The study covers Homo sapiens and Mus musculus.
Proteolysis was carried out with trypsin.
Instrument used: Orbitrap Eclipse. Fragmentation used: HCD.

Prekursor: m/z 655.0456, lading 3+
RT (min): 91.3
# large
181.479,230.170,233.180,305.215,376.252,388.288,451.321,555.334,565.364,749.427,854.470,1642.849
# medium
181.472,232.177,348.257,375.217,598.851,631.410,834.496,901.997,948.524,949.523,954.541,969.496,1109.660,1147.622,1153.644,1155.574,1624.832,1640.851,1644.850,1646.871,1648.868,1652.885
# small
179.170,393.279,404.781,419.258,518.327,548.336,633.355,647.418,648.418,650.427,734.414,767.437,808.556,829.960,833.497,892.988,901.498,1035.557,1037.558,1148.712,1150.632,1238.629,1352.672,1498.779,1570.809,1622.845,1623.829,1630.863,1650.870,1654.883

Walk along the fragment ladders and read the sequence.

The precursor ion at m/z 655.0456 carries charge 3+, so its neutral mass is 1962.115 Da.

y fragments, read from the C-terminus, starting with one water and one proton (19.018):
y1 451.321: +432.303 = K(+304.21)
y2 565.364: +114.043 = N
y(n) 767.437: +202.073 = a gap (could be A + M, or D + S, in either order)
y(n) 854.470: +87.033 = S
y(n) 969.496: +115.026 = D
y(n) 1155.574: +186.078 = W
From the last y ion to the whole peptide (MH+): 807.55 = a gap (could be A + K(+304.21), after taking off the terminal +304.21, in either order)

b series (read from the N-terminus; start 1.007, a proton):
b1 376.252: +375.245 = A with the terminal +304.21
b2 808.556: +432.304 = K(+304.21)
b4 1109.660: +301.104 = a gap (could be D + W, in either order)

Combined: (tmtpro)-AK(tmtpro)WDS(202.073 Da)NK(tmtpro). These steps give only the mass of each gap.

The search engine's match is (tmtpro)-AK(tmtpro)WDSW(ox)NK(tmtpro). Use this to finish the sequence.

202.073: W(ox), 202.074 by calculation
Its calculated mass is 1962.114 Da, and the precursor gives 1962.115.

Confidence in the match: 90%
Peak labels:
- y1, 451.321
- y2, 565.364
- y3, 767.437
- y4, 854.470
- y5, 969.496
- y6, 1155.574
- b1, 376.252
- b2, 808.556
- b2++, 404.781
- b4, 1109.660
- b4++, 555.334
- b5++, 598.851
- y2-NH3, 548.336
- y3-H2O, 749.427
- a1, 348.257
- K(tmtpro)WD internal, 734.414
- intact tag, 305.215